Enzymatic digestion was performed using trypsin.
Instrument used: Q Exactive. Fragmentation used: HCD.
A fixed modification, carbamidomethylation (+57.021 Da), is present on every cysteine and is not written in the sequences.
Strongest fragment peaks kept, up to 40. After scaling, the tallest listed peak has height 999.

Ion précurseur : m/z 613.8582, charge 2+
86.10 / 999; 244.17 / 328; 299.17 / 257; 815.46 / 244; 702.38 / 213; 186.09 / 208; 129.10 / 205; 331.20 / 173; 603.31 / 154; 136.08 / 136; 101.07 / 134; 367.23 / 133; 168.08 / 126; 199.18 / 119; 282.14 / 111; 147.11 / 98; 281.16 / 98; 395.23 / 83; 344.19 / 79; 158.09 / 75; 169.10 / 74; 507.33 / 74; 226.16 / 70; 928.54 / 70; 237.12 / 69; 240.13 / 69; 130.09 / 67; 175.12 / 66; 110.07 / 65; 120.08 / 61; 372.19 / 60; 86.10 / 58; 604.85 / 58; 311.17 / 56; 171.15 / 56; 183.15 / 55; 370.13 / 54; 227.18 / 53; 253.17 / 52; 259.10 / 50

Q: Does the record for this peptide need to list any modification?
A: None to report.

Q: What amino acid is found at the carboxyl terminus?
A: K = lysine.

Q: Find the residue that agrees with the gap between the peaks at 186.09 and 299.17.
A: Peak-to-peak difference 113.08; matches leucine or isoleucine (L/I), residue mass 113.08.

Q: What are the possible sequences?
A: QGLILVNSASPK - 0.99

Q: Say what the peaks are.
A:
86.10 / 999 [imm. L/I]; 244.17 / 328 [y2]; 299.17 / 257 [b3]; 815.46 / 244 [y8]; 702.38 / 213 [y7]; 186.09 / 208 [b2]; 129.10 / 205 [y1-H2O]; 331.20 / 173 [y3]; 603.31 / 154 [y6]; 136.08 / 136 [none]; 101.07 / 134 [a1]; 367.23 / 133 [none]; 168.08 / 126 [b2-H2O]; 199.18 / 119 [LI-CO internal]; 282.14 / 111 [b3-NH3]; 147.11 / 98 [y1]; 281.16 / 98 [b3-H2O]; 395.23 / 83 [b4-NH3]; 344.19 / 79 [none]; 158.09 / 75 [a2]; 169.10 / 74 [none]; 507.33 / 74 [b5-H2O]; 226.16 / 70 [y2-H2O]; 928.54 / 70 [y9]; 237.12 / 69 [none]; 240.13 / 69 [none]; 130.09 / 67 [y1-NH3]; 175.12 / 66 [none]; 110.07 / 65 [none]; 120.08 / 61 [none]; 372.19 / 60 [VNSA internal]; 86.10 / 58 [none]; 604.85 / 58 [precursor-H2O^2]; 311.17 / 56 [none]; 171.15 / 56 [none]; 183.15 / 55 [none]; 370.13 / 54 [none]; 227.18 / 53 [LI internal]; 253.17 / 52 [none]; 259.10 / 50 [none]

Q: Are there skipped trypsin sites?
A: No.